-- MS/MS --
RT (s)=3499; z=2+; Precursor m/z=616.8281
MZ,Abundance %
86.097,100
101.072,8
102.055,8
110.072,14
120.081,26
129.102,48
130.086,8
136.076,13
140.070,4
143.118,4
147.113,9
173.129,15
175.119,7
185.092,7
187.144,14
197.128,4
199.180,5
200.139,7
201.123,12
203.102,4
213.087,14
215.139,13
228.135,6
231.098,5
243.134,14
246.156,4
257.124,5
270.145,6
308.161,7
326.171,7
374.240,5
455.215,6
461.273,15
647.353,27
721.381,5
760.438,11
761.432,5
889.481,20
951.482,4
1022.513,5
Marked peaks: 86.097 -> L/I immonium, 102.055 -> a1, 129.102 -> y1-H2O, 130.086 -> y1-NH3, 147.113 -> y1, 187.144 -> int(TI-CO), 197.128 -> int(TI-H2O), 200.139 -> int(NL-CO), 203.102 -> a2, 213.087 -> b2-H2O, 215.139 -> int(TI), 228.135 -> int(NL), 231.098 -> b2, 243.134 -> int(IE), 326.171 -> b3-H2O, 374.240 -> y3, 455.215 -> b4-H2O, 461.273 -> y4, 647.353 -> y5, 760.438 -> y6, 889.481 -> y7
Call: ETIELWSNLK
Reliability: 99%
Mods: none; Elemental formula: C56H89N13O18; Calculated mass: 1231.6449 Da; Error: -2.6 ppm; Explained intensity: 69%; Neutral mass: 1231.642 Da

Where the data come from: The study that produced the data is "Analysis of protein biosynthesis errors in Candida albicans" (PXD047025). Origin (species): Candida albicans. Sample conditions: strain: T0; genotype: wild type; material: cells; medium: YPD; time: exponential phase (OD 1.0-1.5). Proteolysis: trypsin. Recorded on Q Exactive.